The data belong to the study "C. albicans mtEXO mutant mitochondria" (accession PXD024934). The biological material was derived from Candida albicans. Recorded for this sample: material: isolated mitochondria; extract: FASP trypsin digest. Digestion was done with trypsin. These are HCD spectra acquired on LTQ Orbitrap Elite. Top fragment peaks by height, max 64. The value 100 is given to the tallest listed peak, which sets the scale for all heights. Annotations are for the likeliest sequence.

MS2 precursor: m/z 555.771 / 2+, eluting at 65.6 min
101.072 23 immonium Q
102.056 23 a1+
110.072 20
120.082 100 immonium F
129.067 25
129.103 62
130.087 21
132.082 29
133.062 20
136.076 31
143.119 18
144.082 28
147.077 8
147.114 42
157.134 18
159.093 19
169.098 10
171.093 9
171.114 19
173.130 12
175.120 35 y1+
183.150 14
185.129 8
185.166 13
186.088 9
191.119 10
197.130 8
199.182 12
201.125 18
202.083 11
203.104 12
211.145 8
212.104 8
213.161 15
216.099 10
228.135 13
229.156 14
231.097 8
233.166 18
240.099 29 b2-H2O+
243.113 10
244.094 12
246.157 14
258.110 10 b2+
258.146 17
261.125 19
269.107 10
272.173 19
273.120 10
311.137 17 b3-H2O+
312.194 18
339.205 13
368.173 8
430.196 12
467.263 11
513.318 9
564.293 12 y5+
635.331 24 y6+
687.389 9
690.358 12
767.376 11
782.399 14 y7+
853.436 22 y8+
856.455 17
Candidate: EQAFANAFGR
Reliability: firm
Alternative assignments: nothing close
Theoretical neutral mass: 1109.5254 Da
Explained intensity: 27%
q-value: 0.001
Source protein: Serine/threonine-protein kinase TOR (TOR1, A0A1D8PHX3)
Protein positions: 2016-2025
Order not fixed by the main ion series: E1-Q2, N6-G9